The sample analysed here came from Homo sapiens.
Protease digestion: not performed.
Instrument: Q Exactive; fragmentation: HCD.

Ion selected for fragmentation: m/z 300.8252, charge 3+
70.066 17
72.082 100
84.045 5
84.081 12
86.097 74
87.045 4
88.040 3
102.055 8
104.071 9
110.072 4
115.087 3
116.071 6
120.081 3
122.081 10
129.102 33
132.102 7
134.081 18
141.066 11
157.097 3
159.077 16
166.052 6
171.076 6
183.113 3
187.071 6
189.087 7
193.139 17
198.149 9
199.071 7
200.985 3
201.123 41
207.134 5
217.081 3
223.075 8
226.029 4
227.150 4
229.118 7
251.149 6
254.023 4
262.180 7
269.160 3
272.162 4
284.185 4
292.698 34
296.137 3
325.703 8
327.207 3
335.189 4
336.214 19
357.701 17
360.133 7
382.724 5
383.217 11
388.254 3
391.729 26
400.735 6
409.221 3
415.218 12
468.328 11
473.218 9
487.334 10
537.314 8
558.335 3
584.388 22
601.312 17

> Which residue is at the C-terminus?
Methionine (M)

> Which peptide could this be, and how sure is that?
  ADIKIHGM(+15.99)	confident

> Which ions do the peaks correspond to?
{"immonium K-NH3": 84.081, "immonium L/I": 86.097, "immonium D": 88.040, "y1-CH4SO": 102.055, "immonium H": 110.072, "a2": 159.077, "y1": 166.052, "b2": 187.071, "y2": 223.075, "a3": 272.162, "y3-CH4SO": 296.137, "y6-CH4SO 2+": 325.703, "y6 2+": 357.701, "y3": 360.133, "y7-CH4SO 2+": 383.217, "y4-CH4SO": 409.221, "y7 2+": 415.218, "y4": 473.218, "y5-CH4SO": 537.314, "y5": 601.312}

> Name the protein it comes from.
Intermembrane lipid transfer protein VPS13C (VPS13C, Q709C8), residues 1620 to 1627.

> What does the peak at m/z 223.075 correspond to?
The ion y2 accounts for m/z 223.075: the last 2 residues (GM), charge 1+.

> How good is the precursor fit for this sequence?
A theoretical m/z of 300.8251 puts the error at +0.3 ppm.

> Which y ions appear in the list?
y1, y2, y3, y4, y5, y6 and y7.